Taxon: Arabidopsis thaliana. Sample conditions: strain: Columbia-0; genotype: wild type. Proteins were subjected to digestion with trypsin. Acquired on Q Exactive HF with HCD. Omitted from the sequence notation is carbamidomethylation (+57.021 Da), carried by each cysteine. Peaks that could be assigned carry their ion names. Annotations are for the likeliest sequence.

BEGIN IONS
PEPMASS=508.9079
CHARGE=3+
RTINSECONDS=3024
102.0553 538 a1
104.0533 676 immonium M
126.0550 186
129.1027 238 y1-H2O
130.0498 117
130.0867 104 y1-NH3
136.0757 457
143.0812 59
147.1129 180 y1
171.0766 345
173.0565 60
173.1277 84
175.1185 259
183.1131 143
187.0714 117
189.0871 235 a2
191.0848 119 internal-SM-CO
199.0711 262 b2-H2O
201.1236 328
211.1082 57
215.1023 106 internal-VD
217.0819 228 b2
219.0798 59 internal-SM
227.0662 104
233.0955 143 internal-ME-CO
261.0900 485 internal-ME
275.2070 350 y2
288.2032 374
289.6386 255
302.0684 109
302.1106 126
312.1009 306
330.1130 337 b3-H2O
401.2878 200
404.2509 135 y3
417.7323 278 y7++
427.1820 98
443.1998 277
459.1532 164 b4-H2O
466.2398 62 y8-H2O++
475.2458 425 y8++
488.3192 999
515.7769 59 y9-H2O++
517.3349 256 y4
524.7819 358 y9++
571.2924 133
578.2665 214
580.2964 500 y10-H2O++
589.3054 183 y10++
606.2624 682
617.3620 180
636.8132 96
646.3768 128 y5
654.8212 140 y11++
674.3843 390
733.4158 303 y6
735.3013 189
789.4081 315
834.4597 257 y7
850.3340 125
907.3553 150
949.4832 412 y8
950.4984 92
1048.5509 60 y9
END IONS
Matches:
1. ESMEVDTSELEKK [99%]
Mods: none
Molecular formula: C62H105N15O27S
Calculated mass: 1523.7025 Da
Precursor error: -0.4 ppm
Intensity explained: 50%
Observed mass: 1523.702 Da